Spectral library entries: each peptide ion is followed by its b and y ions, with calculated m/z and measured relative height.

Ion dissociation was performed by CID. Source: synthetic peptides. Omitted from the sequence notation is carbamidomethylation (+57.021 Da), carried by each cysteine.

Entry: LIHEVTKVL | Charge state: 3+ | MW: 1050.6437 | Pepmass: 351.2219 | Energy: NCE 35
| Peak m/z | height | label |
| ---: | ---: | ---: |
| 132.102 | 3 | y1 |
| 180.136 | 1 | y3(2+) |
| 182.621 | 1 | b3(2+) |
| 227.175 | 2 | b2 |
| 231.170 | 3 | y2 |
| 247.142 | 2 | b4(2+) |
| 280.194 | 1 | y5(2+) |
| 296.676 | 3 | b5(2+) |
| 347.200 | 1 | b6(2+) |
| 359.265 | 2 | y3 |
| 364.234 | 4 | b3 |
| 411.248 | 1 | b7(2+) |
| 413.245 | 32 | y7(2+) |
| 460.313 | 24 | y4 |
| 469.787 | 100 | y8(2+) |
| 493.277 | 2 | b4 |
| 559.381 | 2 | y5 |
| 592.345 | 1 | b5 |
| 688.424 | 4 | y6 |
| 693.393 | 1 | b6 |
| 821.488 | 1 | b7 |

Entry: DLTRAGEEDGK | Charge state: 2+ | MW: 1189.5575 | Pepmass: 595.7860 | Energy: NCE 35
| Peak m/z | height | label |
| ---: | ---: | ---: |
| 204.134 | 29 | y2 |
| 229.118 | 4 | b2 |
| 279.156 | 1 | b5(2+) |
| 289.127 | 1 | y5(2+) |
| 319.161 | 12 | y3 |
| 330.166 | 1 | b3 |
| 353.156 | 1 | y7(2+) |
| 372.188 | 1 | b7(2+) |
| 431.207 | 6 | y8(2+) |
| 448.204 | 12 | y4 |
| 481.731 | 15 | y9(2+) |
| 486.267 | 10 | b4 |
| 494.223 | 4 | b9(2+) |
| 522.733 | 8 | b10(2+) |
| 538.273 | 100 | y10(2+) |
| 557.304 | 16 | b5 |
| 577.246 | 24 | y5 |
| 614.326 | 6 | b6 |
| 634.268 | 7 | y6 |
| 705.305 | 9 | y7 |
| 743.368 | 24 | b7 |
| 861.406 | 4 | y8 |
| 872.411 | 33 | b8 |
| 962.454 | 6 | y9 |
| 987.438 | 87 | b9 |
| 1044.459 | 14 | b10 |

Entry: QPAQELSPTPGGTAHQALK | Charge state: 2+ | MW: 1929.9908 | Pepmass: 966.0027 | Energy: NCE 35
| Peak m/z | height | label |
| ---: | ---: | ---: |
| 297.156 | 3 | b3 |
| 331.234 | 5 | y3 |
| 425.214 | 5 | b4 |
| 459.293 | 6 | y4 |
| 490.270 | 2 | y10(2+) |
| 554.257 | 4 | b5 |
| 589.320 | 4 | y12(2+) |
| 596.352 | 13 | y5 |
| 667.341 | 13 | b6 |
| 667.389 | 13 | y6 |
| 689.378 | 4 | y14(2+) |
| 754.373 | 18 | b7 |
| 768.436 | 3 | y7 |
| 825.458 | 6 | y8 |
| 836.408 | 9 | b17(2+) |
| 851.426 | 8 | b8 |
| 853.447 | 51 | y17(2+) |
| 882.479 | 11 | y9 |
| 892.950 | 21 | b18(2+) |
| 901.973 | 12 | y18(2+) |
| 952.473 | 8 | b9 |
| 979.532 | 60 | y10 |
| 1049.526 | 3 | b10 |
| 1080.580 | 3 | y11 |
| 1163.569 | 4 | b12 |
| 1177.632 | 100 | y12 |
| 1264.617 | 63 | b13 |
| 1264.664 | 63 | y13 |
| 1335.654 | 1 | b14 |
| 1377.749 | 19 | y14 |
| 1472.713 | 2 | b15 |
| 1506.791 | 11 | y15 |
| 1600.771 | 8 | b16 |
| 1705.887 | 2 | y17 |
| 1784.893 | 1 | b18 |